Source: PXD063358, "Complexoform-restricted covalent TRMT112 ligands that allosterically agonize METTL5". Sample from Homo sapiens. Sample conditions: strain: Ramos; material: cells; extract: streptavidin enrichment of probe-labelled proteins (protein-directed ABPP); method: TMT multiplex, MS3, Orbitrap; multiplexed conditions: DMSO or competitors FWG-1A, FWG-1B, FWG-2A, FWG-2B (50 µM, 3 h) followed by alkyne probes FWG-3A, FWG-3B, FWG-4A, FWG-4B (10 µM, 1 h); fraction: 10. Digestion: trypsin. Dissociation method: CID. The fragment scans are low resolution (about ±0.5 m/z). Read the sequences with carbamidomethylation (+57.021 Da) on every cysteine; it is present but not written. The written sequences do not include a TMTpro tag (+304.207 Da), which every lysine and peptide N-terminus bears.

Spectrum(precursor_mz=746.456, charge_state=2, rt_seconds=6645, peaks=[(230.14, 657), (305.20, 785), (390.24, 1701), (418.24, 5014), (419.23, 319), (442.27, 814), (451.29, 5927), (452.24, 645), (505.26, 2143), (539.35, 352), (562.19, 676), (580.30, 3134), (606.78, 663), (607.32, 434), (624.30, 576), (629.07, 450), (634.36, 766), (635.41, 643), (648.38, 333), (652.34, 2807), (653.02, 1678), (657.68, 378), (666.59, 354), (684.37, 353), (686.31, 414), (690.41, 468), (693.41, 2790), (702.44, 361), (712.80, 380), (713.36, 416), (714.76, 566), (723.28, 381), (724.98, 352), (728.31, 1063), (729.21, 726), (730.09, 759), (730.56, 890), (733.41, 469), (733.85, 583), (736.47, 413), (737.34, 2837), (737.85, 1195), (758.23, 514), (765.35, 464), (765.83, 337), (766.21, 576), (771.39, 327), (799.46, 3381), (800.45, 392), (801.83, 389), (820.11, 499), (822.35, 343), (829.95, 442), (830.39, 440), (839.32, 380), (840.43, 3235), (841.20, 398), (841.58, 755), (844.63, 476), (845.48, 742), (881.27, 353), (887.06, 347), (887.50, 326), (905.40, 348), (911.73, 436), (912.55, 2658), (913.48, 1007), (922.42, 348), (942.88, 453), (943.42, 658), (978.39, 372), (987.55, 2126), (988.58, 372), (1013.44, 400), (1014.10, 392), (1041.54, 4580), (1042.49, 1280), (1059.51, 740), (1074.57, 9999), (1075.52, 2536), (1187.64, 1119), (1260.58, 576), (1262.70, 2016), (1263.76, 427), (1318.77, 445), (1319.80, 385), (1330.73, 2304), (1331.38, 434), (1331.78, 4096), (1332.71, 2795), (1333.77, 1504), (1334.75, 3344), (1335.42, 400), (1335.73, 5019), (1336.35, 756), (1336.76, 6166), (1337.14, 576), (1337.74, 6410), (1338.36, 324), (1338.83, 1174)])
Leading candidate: ISFFLEK
P(correct): 99%
Other candidates: none
Share of listed intensity explained: 46%; Backbone bonds with an ion: 6 of 6; Protein match: Sororin (CDCA5, Q96FF9); Residues: 82-88; Organism: Homo sapiens; Neutral mass: 1490.897 Da
Assigned peaks: 390.24 [a1]; 418.24 [b1]; 419.23 [b1 iso1]; 451.29 [y1]; 452.24 [y1 iso1]; 505.26 [b2]; 580.30 [y2]; 624.30 [a3]; 634.36 [b3-H2O]; 652.34 [b3]; 693.41 [y3]; 737.34 [precursor-H2O 2+]; 771.39 [a4]; 799.46 [b4]; 800.45 [b4 iso1]; 840.43 [y4]; 912.55 [b5]; 913.48 [b5 iso1]; 987.55 [y5]; 988.58 [y5 iso1]; 1041.54 [b6]; 1042.49 [b6 iso1]; 1074.57 [y6]; 1075.52 [y6 iso1]